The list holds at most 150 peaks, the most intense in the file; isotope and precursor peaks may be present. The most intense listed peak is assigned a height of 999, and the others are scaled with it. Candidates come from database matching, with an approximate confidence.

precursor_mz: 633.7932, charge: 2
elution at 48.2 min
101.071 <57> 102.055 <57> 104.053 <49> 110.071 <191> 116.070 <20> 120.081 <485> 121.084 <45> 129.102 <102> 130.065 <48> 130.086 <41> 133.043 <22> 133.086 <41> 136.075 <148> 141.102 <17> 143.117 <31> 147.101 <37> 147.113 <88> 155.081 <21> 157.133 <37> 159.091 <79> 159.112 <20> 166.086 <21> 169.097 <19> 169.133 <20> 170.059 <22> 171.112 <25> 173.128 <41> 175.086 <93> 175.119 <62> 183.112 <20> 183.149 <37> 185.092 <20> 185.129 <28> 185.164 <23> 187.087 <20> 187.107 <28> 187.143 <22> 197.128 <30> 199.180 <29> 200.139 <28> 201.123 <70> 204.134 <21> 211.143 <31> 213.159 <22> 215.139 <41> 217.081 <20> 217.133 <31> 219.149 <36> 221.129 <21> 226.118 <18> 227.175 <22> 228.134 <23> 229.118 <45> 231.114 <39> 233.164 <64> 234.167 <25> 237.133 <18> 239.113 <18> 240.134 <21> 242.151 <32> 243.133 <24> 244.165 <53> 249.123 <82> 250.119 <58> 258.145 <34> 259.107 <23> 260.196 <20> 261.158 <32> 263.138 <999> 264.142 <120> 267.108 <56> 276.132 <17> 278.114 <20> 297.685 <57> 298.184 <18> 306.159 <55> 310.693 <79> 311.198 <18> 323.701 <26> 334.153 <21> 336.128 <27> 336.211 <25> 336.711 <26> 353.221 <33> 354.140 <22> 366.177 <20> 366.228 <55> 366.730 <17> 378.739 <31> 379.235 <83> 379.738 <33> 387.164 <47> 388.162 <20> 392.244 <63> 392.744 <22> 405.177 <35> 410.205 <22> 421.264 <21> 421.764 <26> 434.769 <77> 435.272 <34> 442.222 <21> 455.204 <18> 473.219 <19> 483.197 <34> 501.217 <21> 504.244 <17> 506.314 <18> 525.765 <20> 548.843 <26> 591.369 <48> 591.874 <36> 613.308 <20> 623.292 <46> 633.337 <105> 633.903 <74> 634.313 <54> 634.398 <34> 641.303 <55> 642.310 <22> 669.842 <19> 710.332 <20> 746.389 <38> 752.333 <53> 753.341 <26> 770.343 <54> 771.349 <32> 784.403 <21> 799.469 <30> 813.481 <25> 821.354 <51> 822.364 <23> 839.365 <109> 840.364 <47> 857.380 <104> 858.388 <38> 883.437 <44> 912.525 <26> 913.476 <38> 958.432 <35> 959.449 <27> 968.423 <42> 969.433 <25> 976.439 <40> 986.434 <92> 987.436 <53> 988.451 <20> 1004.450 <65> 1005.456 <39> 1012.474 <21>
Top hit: EFQVHESFPF
How sure: 0.99
PTMs: none | Error: +0.1 ppm | Intensity explained: 45% | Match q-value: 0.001 | Specificity: one end was not made by the enzyme | Order not fixed by the main ion series: E1-Q3
Peak annotations: immonium Q (101.071); a1+ (102.055); immonium H (110.071); immonium F (120.081); immonium F M+1 (121.084); y1+ (166.086); int. QV-CO (200.139); int. ES (217.081); int. QV (228.134); int. VH (237.133); int. HE-CO (239.113); a2+ (249.123); b2-H2O+ (259.107); y2+ (263.138); y2+ M+1 (264.142); int. HE (267.108); int. FQ (276.132); int. HES-H2O (336.128); int. HES (354.140); int. VHE (366.177); b3-H2O+ (387.164); b3+ (405.177); y3+ (410.205); b4+ (504.244); a5+ (613.308); b5-H2O+ (623.292); b5+ (641.303); b5+ M+1 (642.310); b6-H2O+ (752.333); b6-H2O+ M+1 (753.341); b6+ (770.343); b6+ M+1 (771.349); b7-H2O+ (839.365); b7-H2O+ M+1 (840.364); b7+ (857.380); b7+ M+1 (858.388); b8-H2O+ (986.434); b8-H2O+ M+1 (987.436); b8+ (1004.450); b8+ M+1 (1005.456)

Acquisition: Taxonomy: Arabidopsis thaliana. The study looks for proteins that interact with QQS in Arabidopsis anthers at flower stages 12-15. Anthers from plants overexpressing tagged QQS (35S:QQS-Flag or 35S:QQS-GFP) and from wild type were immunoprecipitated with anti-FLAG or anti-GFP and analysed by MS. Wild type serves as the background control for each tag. Sample details: material: anthers; time: flower stage 12-15; genotype: QQS overexpression (35S:QQS-Flag); extract: anti-FLAG immunoprecipitation. The peptides come from proteins digested with trypsin. The instrument was LTQ, and the fragmentation method was HCD.